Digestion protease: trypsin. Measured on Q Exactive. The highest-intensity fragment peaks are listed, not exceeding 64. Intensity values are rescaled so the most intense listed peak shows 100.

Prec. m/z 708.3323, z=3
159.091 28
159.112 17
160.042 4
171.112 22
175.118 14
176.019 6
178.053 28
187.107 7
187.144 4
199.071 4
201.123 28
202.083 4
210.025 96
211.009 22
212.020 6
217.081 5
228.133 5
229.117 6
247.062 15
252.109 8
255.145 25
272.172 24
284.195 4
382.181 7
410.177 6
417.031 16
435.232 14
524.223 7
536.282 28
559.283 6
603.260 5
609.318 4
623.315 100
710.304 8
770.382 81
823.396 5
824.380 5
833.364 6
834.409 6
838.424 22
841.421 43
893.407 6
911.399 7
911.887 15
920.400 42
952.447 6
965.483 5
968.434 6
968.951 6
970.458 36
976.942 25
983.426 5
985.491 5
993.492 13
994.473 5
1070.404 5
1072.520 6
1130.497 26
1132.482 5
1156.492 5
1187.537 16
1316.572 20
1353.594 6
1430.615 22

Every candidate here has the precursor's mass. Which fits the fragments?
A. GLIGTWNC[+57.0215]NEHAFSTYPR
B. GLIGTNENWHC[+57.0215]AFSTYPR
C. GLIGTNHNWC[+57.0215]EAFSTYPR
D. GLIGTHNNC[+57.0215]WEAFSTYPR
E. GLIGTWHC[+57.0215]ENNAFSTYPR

Option C: GLIGTNHNWC[+57.0215]EAFSTYPR.

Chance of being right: 0.99
Fragment annotation: y(1) at 175.118; y(2) at 272.172; y(3) at 435.232; y(4) at 536.282; y(5) at 623.315; y(6) at 770.382; y(7) at 841.421; y(8) at 970.458; y(9) at 1130.497; y(10) at 1316.572; y(11) at 1430.615; y(15)^2+ at 920.400; y(16)^2+ at 976.942; b(2) at 171.112; b(3) at 284.195; b(9) at 993.492; b(12) at 1353.594; y(2)-NH3 at 255.145; y(7)-NH3 at 824.380; y(8)-H2O at 952.447; y(15)-H2O^2+ at 911.399; y(15)-NH3^2+ at 911.887; y(16)-NH3^2+ at 968.434; NH internal at 252.109; GTNH internal at 410.177; imm(W) at 159.091